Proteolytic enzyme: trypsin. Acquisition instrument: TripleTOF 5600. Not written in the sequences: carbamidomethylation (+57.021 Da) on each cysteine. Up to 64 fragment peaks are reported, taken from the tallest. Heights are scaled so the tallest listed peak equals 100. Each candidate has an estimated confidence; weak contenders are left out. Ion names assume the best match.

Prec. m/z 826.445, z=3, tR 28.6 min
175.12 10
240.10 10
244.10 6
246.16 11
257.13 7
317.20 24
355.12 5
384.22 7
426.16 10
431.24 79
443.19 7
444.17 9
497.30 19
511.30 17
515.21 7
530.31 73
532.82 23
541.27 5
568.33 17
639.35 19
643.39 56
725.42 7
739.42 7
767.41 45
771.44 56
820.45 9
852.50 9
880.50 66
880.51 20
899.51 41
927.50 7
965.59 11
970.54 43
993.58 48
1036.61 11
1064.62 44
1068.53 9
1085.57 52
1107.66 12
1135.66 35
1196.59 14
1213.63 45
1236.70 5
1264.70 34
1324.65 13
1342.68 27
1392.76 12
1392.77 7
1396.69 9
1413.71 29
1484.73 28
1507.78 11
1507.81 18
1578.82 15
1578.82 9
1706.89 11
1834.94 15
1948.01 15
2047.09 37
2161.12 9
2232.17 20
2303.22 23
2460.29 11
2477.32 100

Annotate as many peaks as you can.
y(1) 175.12, y(2) 246.16, y(3) 317.20, y(4) 431.24, y(5) 530.31, y(6) 643.39, y(7) 771.44, y(8) 899.51, y(9) 970.54, y(10) 1085.57, y(11) 1213.63, y(12) 1342.68, y(13) 1413.71, y(14) 1484.73, b(5) 511.30, b(6) 639.35, b(7) 767.41, b(7) 2+ 384.22, b(8) 880.50, b(9) 993.58, b(9) 2+ 497.30, b(10) 1064.62, b(10) 2+ 532.82, b(11) 1135.66, b(11) 2+ 568.33, b(12) 1264.70, b(13) 1392.76, b(14) 1507.78, b(15) 1578.82, b(16) 1706.89, b(17) 1834.94, b(18) 1948.01, b(19) 2047.09, b(20) 2161.12, b(21) 2232.17, b(22) 2303.22, y(10)-NH3 1068.53, y(11)-NH3 1196.59, y(12)-H2O 1324.65, y(13)-NH3 1396.69, a(7) 739.42, a(8) 852.50, a(9) 965.59, a(11) 1107.66, a(12) 1236.70, prec-H2O 3+ 820.45, prec 2477.32, QD internal 244.10, QQ internal 257.13, QDAQ internal 443.19, AEQD internal 444.17

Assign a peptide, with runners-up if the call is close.
RPSGIQQLLAAEQDAQQIVNAAR
Probability correct: 0.99
Other possibilities: none

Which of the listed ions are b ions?
b5, b6, b7, b8, b9, b10, b11, b12, b13, b14, b15, b16, b17, b18, b19, b20, b21 and b22.

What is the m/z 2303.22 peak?
The signal at m/z 2303.22 corresponds to b(22), namely the first 22 residues (RPSGIQQLLAAEQDAQQIVNAA), charge 1+.